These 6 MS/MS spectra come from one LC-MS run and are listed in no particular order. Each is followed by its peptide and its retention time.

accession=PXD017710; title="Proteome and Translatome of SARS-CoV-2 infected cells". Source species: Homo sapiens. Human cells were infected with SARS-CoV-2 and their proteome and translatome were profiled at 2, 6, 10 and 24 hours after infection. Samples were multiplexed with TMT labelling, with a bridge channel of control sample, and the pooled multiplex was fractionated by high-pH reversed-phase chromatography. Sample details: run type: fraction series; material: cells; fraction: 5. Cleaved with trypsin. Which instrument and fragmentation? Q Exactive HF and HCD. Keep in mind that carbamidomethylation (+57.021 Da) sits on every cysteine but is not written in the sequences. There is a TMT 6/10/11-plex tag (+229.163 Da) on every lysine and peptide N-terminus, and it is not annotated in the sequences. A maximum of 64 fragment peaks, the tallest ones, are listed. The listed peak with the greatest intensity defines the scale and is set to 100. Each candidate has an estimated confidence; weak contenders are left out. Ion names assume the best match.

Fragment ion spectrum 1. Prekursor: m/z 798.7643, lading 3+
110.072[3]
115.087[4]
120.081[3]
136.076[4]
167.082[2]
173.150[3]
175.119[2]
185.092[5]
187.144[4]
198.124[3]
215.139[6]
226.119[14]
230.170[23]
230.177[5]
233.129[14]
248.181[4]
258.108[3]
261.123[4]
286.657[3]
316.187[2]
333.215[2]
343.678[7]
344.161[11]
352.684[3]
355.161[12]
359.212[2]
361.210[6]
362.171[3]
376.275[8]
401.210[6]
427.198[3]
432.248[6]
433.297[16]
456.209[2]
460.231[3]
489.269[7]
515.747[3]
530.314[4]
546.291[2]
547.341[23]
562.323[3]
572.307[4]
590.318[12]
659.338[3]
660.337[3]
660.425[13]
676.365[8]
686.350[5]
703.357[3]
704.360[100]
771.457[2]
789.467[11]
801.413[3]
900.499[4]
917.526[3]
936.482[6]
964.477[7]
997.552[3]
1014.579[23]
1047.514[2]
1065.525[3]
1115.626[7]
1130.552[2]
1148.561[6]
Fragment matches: y1 +K (376.275); y2 +G (433.297); y3 +N (547.341); y4 +I (660.425); y5 +E (789.467); y6 +Q (917.526); y7 +P (1014.579); y8 +T (1115.626); b1 +M (361.210); b2 +A (432.248); b3 +G (489.269); b4 +T (590.318); b5 +N (704.360); b6 +P (801.413); b7 +Y (964.477); b8 +T (1065.525); y3-NH3 (530.314); y5-H2O (771.457); y6-NH3 (900.499); y7-NH3 (997.552); b4-H2O (572.307); b5-H2O (686.350); b8-H2O (1047.514); b9-H2O (1148.561); a1 (333.215); a4 (562.323); a5 (676.365); a7 (936.482); internal TI-CO (187.144); internal PQ-CO (198.124); internal TI (215.139); internal PQ (226.119); internal PY-CO (233.129); internal QE (258.108); internal PY (261.123); internal TTI (316.187); internal PYT-H2O (344.161); internal PQE (355.161); internal PYT (362.171); internal TPQE (456.209); imm Y (136.076); tag ion (230.170)
Top candidate: MAGTNPYTTITPQEINGK [99%]
Elution time: 83.9 minutes

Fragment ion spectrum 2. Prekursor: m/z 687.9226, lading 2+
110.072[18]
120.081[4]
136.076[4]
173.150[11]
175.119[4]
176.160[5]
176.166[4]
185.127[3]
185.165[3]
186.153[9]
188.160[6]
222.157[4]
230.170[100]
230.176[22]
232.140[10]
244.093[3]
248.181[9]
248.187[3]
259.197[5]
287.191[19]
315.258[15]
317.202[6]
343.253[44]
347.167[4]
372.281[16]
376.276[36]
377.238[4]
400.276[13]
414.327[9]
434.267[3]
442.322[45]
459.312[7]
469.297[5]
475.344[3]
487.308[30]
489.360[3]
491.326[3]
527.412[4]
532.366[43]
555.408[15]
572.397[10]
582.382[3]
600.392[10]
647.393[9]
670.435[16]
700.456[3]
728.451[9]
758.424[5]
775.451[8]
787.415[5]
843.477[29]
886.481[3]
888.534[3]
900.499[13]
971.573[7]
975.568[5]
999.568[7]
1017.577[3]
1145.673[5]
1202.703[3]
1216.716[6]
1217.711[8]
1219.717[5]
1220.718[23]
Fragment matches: y1 +K (376.276); y2 +V (475.344); y3 +G (532.366); y4 +N(deam) (647.393); y5 +Q (775.451); y6 +I (888.534); y7 +S (975.568); b1 +G (287.191); b2 +L (400.276); b3 +S (487.308); b4 +I (600.392); b5 +Q (728.451); b6 +N(deam) (843.477); b7 +G (900.499); b8 +V (999.568); y5-NH3 (758.424); b3-H2O (469.297); b4-H2O (582.382); a1 (259.197); a2 (372.281); a3 (459.312); a4 (572.397); a5 (700.456); a8 (971.573); tag ion (230.170)
Top candidate: GLSIQN(deam)GVK [99%]
Elution time: 57.0 minutes

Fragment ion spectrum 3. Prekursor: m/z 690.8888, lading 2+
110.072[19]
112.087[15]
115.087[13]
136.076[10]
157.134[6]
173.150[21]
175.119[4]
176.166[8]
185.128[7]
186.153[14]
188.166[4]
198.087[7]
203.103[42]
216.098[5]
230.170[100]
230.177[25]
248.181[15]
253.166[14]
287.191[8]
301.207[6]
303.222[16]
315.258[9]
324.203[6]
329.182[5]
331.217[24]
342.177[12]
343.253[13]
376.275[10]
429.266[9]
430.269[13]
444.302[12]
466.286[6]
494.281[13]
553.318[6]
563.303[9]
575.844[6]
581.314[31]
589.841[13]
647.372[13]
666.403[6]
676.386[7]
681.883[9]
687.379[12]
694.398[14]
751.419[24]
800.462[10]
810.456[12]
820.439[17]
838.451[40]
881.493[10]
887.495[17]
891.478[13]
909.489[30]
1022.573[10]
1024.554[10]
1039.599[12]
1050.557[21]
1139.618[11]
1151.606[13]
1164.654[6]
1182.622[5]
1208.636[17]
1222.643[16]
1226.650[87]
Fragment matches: y2 +PS (203.103); y7 (687.379); y8 +L (800.462); y9 +S (887.495); y10 +Y (1050.557); b1 +T (331.217); b2 +Y (494.281); b3 +S (581.314); b4 +L (694.398); b5 +G (751.419); b6 +S (838.451); b7 +A (909.489); b8 +L (1022.573); b9^2+ +R (589.841); y3-NH3 (342.177); b3-H2O (563.303); b4-H2O (676.386); b6-H2O (820.439); b7-H2O (891.478); a1 (303.222); a2 (466.286); a3 (553.318); a4 (666.403); a6 (810.456); a7 (881.493); precursor-H2O^2+ (681.883); internal AL-CO (157.134); internal AL (185.128); internal GSA-H2O (198.087); internal GSA (216.098); internal LGSA (329.182); imm R-NH3 (112.087); imm Y (136.076); tag ion (230.170)
Top candidate: TYSLGSALRPS [99%]
Elution time: 59.2 minutes

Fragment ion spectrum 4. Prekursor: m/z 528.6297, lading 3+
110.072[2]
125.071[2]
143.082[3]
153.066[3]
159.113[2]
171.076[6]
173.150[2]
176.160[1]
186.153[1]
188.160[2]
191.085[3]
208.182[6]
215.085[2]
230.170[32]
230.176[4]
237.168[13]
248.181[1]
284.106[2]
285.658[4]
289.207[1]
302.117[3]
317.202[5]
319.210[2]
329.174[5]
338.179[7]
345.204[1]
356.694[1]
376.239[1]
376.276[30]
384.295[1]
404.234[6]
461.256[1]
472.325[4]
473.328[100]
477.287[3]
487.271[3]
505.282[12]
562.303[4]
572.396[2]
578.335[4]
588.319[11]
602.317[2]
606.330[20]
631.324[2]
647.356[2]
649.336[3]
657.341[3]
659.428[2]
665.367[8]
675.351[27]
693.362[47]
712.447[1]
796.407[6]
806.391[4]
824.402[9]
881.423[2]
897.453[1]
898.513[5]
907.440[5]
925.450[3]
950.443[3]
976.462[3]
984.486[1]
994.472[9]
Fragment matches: y1 +K (376.276); y2 +P (473.328); y2^2+ (237.168); y3 +V (572.396); y4 +S (659.428); b1 +S (317.202); b2 +S (404.234); b3 +T (505.282); b4 +T (606.330); b5 +S (693.362); b6 +M (824.402); b7 +T (925.450); b3-H2O (487.271); b4-H2O (588.319); b5-H2O (675.351); b6-H2O (806.391); b7-H2O (907.440); b8-H2O (994.472); a1 (289.207); a2 (376.239); a3 (477.287); a4 (578.335); a5 (665.367); a6 (796.407); a7 (897.453); tag ion (230.170)
Top candidate: SSTTSMTSVPK [99%]
Elution time: 39.1 minutes

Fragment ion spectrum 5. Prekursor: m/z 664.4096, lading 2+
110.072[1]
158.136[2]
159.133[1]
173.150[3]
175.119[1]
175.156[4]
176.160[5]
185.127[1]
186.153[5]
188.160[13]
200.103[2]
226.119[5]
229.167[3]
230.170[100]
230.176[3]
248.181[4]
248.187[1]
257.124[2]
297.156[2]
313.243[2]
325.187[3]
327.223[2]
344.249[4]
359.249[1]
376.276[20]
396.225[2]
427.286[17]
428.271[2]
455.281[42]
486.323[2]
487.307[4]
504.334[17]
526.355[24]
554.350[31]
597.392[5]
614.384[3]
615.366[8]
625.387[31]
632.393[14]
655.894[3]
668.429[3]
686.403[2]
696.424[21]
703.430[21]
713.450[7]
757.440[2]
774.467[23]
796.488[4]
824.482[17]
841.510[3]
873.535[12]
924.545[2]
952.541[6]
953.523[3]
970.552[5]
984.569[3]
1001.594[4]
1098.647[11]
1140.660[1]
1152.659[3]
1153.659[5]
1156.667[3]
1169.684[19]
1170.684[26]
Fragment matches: y1 +K (376.276); y2 +Q (504.334); y3 +Q (632.393); y4 +A (703.430); y5 +A (774.467); y6 +V (873.535); y7 +Q (1001.594); b1 +P (327.223); b2 +Q (455.281); b3 +V (554.350); b4 +A (625.387); b5 +A (696.424); b6 +Q (824.482); b7 +Q (952.541); y1-NH3 (359.249); y2-H2O (486.323); y2-NH3 (487.307); y3-H2O (614.384); y3-NH3 (615.366); y4-NH3 (686.403); y5-NH3 (757.440); y7-NH3 (984.569); a2 (427.286); a3 (526.355); a4 (597.392); a5 (668.429); a6 (796.488); a7 (924.545); precursor-NH3^2+ (655.894); internal AQ (200.103); internal QQ (257.124); tag ion (230.170)
Top candidate: PQVAAQQK [99%]
Elution time: 24.1 minutes

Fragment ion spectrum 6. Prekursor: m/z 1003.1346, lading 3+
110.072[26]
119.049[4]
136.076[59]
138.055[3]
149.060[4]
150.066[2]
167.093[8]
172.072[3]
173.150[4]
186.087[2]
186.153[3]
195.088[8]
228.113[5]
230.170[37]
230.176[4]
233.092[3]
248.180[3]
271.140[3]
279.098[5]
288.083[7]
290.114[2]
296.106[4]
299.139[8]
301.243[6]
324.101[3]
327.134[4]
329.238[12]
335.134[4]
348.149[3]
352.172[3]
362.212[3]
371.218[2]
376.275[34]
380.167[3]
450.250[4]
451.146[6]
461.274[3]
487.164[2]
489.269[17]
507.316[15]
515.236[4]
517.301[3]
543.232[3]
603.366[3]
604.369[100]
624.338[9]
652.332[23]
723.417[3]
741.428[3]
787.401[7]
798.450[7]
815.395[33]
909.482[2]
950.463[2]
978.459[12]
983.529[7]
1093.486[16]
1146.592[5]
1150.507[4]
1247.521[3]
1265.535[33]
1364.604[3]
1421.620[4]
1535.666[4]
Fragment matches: y1 +K (376.275); y2 +M (507.316); y3 +P (604.369); y4 +H (741.428); y4^2+ (371.218); y5 +G (798.450); y7 +GQ (983.529); y8 +Y (1146.592); b1 +V (329.238); b2 +C (489.269); b3 +Y (652.332); b4 +Y (815.395); b5 +Y (978.459); b6 +D (1093.486); b7 +G (1150.507); b8 +D (1265.535); b9 +V (1364.604); b10 +G (1421.620); b11 +N (1535.666); y4-H2O (723.417); y6-NH3 (909.482); b8-H2O (1247.521); a1 (301.243); a2 (461.274); a3 (624.338); a4 (787.401); a5 (950.463); internal GH-CO (167.093); internal GN (172.072); internal GQ (186.087); internal GH (195.088); internal VGN (271.140); internal YD (279.098); internal DGD (288.083); internal CY-CO (296.106); internal YY-CO (299.139); internal CY (324.101); internal YY (327.134); internal GNY (335.134); internal GQGH (380.167); internal YDGD (451.146); internal CYY (487.164); imm H (110.072); imm Y (136.076); tag ion (230.170)
Top candidate: VCYYYDGDVGNYYYGQGHPMK [99%]
Elution time: 82.1 minutes